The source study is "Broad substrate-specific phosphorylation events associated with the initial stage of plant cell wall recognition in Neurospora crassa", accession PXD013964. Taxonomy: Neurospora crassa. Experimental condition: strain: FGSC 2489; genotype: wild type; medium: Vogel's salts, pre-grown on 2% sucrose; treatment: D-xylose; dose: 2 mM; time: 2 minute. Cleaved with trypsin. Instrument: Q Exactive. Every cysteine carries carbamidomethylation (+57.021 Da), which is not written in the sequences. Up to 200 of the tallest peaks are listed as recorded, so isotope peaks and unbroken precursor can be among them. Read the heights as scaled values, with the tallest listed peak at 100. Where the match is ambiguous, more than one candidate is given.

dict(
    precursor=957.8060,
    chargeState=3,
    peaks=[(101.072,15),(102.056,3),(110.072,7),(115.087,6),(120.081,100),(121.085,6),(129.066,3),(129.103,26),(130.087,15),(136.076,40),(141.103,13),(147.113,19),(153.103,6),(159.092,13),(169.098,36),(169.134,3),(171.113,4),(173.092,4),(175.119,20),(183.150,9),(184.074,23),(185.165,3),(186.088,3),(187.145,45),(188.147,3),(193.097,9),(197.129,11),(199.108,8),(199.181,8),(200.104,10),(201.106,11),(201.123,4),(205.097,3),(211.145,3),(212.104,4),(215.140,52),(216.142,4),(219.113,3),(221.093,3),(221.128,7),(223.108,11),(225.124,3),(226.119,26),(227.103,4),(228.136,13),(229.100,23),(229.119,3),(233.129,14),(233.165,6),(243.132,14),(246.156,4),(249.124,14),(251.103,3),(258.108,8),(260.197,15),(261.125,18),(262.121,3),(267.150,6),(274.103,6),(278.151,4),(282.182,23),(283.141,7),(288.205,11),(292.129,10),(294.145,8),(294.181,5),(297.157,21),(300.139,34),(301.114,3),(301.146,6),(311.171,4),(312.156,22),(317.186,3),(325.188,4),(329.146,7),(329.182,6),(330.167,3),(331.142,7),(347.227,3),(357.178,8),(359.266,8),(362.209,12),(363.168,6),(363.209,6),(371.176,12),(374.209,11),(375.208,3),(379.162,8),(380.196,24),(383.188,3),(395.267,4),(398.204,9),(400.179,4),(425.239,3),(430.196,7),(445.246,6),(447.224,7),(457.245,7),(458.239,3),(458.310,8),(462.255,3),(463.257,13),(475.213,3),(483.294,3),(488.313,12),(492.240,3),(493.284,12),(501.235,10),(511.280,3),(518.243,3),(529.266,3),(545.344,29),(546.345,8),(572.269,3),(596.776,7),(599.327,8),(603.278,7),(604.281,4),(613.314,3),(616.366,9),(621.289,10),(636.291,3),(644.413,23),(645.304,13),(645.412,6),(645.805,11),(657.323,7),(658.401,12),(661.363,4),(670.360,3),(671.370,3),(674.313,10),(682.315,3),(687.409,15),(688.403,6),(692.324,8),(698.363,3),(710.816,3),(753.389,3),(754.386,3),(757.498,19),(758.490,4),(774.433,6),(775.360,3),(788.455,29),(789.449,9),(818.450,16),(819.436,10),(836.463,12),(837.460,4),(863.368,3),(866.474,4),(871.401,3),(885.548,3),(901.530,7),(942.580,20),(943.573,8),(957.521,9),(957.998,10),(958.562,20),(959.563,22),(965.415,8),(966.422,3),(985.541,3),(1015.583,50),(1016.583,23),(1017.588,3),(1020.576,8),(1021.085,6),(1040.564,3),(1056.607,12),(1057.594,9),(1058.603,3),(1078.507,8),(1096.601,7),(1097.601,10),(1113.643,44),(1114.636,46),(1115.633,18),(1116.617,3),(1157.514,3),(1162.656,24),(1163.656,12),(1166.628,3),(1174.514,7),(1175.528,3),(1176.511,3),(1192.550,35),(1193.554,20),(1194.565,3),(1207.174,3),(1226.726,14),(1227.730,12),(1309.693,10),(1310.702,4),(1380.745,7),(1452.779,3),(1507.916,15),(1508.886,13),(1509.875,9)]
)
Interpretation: ELSYQATGDLNPMAAFFGGLTAQEVLK 0.90
Formula: C129H199N31O41S
Calculated mass: 2870.4160 Da
Mass error: -6.9 ppm
Protein: Ubiquitin-activating enzyme E1 1 (NCU04370, Q7RWR0)
Position in protein: 361-387
Annotated peaks: immonium F (120.081), a(2) (215.140), y(10) (1015.583), immonium Y (136.076), b(11) (1192.550), PMA internal (300.139), y(7) (788.455), y(1)-18 (129.103), y(11) (1162.656), y(10) 13C (1016.583), b(3)-18 (312.156), b(11) 13C (1193.554), y(1) (147.113), y(1)-17 (130.087), immonium Q (101.072), y(6) (687.409), y(2) (260.197), b(2) (243.132), GGL internal (228.136), PMAA internal (371.176), y(11) 13C (1163.656), y(4) (488.313), y(12) (1309.693), b(5) (621.289), b(6)-18 (674.313), y(5) (616.366), b(9) (965.415), b(10) (1078.507), QEV internal (357.178), b(6) (692.324), y(3) (359.266), SYQ internal (379.162), AQE internal (329.146), TAQE internal (430.196), y(8) (901.530), b(5)-18 (603.278), y(13) (1380.745), YQA internal (363.168), immonium F 13C (121.085), GGLT internal (329.182), TGD internal (274.103), b(5)-18 13C (604.281), y(12) 13C (1310.702), a(2) 13C (216.142), LNP internal (325.188), FGG internal (262.121), a(1) (102.056), b(9) 13C (966.422), PMAAF internal (518.243), b(2)-18 (225.124), b(3) (330.167), y(10) 13C2 (1017.588), b(4)-18 (475.213), b(11) 13C2 (1194.565), b(7)-18 (775.360)